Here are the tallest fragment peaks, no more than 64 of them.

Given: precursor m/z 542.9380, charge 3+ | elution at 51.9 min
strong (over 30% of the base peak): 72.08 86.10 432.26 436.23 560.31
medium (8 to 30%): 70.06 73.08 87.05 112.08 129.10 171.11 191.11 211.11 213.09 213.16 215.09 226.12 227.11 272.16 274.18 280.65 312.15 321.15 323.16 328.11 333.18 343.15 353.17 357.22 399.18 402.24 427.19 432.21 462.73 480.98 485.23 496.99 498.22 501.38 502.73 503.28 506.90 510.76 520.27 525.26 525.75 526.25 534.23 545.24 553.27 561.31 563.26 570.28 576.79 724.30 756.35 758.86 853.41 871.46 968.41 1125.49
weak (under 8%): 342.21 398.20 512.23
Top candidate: EAAANLADPDVGAVTGR, 0.90
Precursor error: -5.4 ppm
Explained intensity: 48%
Cleavages seen: 4 of 16
From protein: Glycosyl transferase (HFX_1581, I3R4X7)
Protein positions: 150-166
Protein's organism: Haloferax mediterranei
Stretches of unproven order: E1-L6, A7-D8, P9-V11, G12-A13, V14-R17
Ions assigned: 70.06 is immonium P; 72.08 is immonium V; 73.08 is immonium V+i; 86.10 is immonium L/I; 171.11 is internal AV; 213.09 is internal DP; 312.15 is internal PDV; 328.11 is internal DPD; 432.26 is y4; 436.23 is y9(2+); 485.23 is y10-NH3(2+); 560.31 is y6; 570.28 is b6; 756.35 is b8; 871.46 is y9

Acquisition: Sample origin: Haloferax mediterranei ATCC 33500. Experimental condition: strain: R-4 (ATCC 33500); material: membrane fraction (detergent micelles); genotype: wild type; treatment: anaerobic with 50 mM nitrate (denitrifying); time: 6 days anaerobic incubation; medium: 20% salt water with 0.5% yeast extract; extract: Triton X-100 solubilised membrane proteins; method: reversed-phase peptide LC, positive ESI QTOF, Auto MS/MS. The protease used was trypsin. The experiment used CID for fragmentation.